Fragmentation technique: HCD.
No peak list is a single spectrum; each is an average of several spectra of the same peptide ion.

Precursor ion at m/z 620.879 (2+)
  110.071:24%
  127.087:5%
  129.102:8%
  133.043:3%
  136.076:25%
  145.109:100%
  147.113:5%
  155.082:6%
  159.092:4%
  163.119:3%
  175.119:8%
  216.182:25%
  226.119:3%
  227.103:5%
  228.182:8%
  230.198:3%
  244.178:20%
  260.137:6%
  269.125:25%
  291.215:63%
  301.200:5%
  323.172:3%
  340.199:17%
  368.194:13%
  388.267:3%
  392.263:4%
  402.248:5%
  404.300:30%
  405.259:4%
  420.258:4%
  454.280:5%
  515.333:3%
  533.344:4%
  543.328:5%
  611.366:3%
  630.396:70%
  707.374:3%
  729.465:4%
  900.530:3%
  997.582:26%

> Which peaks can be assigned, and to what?
y1 +K(itraq4) 291.215, y2 +L 404.300, y3 +E 533.344, y4 +P 630.396, y5 +V 729.465, y7 +GN 900.530, y8 +P 997.582, b1 +(itraq4)-V 244.178, b5 611.366, y3-H2O 515.333, a1 216.182, int PG-CO 127.087, int PG 155.082, int PE 227.103, int PGN 269.125, int PGNV 368.194, cleaved tag 145.109

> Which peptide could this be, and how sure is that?
(itraq4)-VPGNVPELK(itraq4)
Probability: 0.99

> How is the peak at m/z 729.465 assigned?
m/z 729.465 represents y5, namely the last 5 residues (VPELK), charge 1+.

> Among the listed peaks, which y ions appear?
y1, y2, y3, y4, y5, y7 and y8.

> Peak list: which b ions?
b1 and b5.

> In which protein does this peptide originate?
Falstatin (ICP, Q8I333), residues 215 to 223.